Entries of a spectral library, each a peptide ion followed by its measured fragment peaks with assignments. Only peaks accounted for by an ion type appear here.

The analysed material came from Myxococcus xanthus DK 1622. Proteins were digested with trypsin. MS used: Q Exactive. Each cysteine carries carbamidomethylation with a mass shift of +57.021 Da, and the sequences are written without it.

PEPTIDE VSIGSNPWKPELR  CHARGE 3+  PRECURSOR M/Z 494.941
143.118:58 <internal IG-CO>;
159.093:111 <imm(W)>;
159.113:588 <a(2)>;
171.113:402 <internal IG>;
173.129:619 <internal SI-CO>;
175.120:293 <y(1)>;
187.108:435 <b(2)>;
201.124:146 <internal SI>;
202.082:50 <internal SN>;
258.144:115 <internal SIG>;
259.104:102 <internal GSN>;
284.140:251 <internal PW>;
288.203:555 <y(2)>;
372.188:52 <internal IGSN>;
412.234:162 <internal PWK>;
463.266:469 <y(7) 2+>;
511.776:87 <y(8)-NH3 2+>;
514.299:999 <y(4)>;
520.290:123 <y(8) 2+>;
563.808:88 <y(9) 2+>;
583.305:52 <y(10)-H2O 2+>;
592.315:735 <y(10) 2+>;
642.395:261 <y(5)>;
648.856:325 <y(11) 2+>;
692.373:407 <y(12) 2+>;
828.472:204 <y(6)>;
925.525:708 <y(7)>;
1166.606:71 <y(10)-NH3>;
1183.625:130 <y(10)>
Match confidence: very strong, 99%

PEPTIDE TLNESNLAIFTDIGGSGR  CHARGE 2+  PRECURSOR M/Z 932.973
175.119:51 <y(1)>;
187.144:355 <a(2)>;
215.139:195 <b(2)>;
216.098:71 <internal NE-CO>;
226.082:86 <internal NE-H2O>;
228.134:62 <internal LN>;
232.140:48 <y(2)>;
244.093:260 <internal NE>;
311.171:33 <b(3)-H2O>;
313.114:75 <internal NES-H2O>;
315.165:34 <internal SNL>;
319.172:40 <y(3)>;
329.182:147 <b(3)>;
331.125:89 <internal NES>;
357.178:36 <internal LNE>;
376.194:76 <y(4)>;
386.203:30 <internal SNLA>;
433.215:319 <y(5)>;
441.198:32 <b(4)-NH3>;
444.207:31 <internal LNES>;
445.167:39 <internal NESN>;
458.224:89 <b(4)>;
527.247:32 <b(5)-H2O>;
545.260:38 <b(5)>;
546.300:430 <y(6)>;
641.288:63 <b(6)-H2O>;
642.270:73 <b(6)-NH3>;
659.300:39 <b(6)>;
661.326:172 <y(7)>;
754.372:65 <b(7)-H2O>;
755.354:83 <b(7)-NH3>;
762.373:327 <y(8)>;
772.384:106 <b(7)>;
825.410:48 <b(8)-H2O>;
826.395:93 <b(8)-NH3>;
843.419:70 <b(8)>;
891.424:26 <y(9)-H2O>;
909.441:999 <y(9)>;
939.481:43 <b(9)-NH3>;
956.500:35 <b(9)>;
1022.526:740 <y(10)>;
1093.563:988 <y(11)>;
1206.647:289 <y(12)>;
1320.689:275 <y(13)>;
1390.703:29 <y(14)-NH3>;
1407.720:347 <y(14)>;
1536.761:120 <y(15)>;
1650.805:96 <y(16)>
Match confidence: very strong, 99%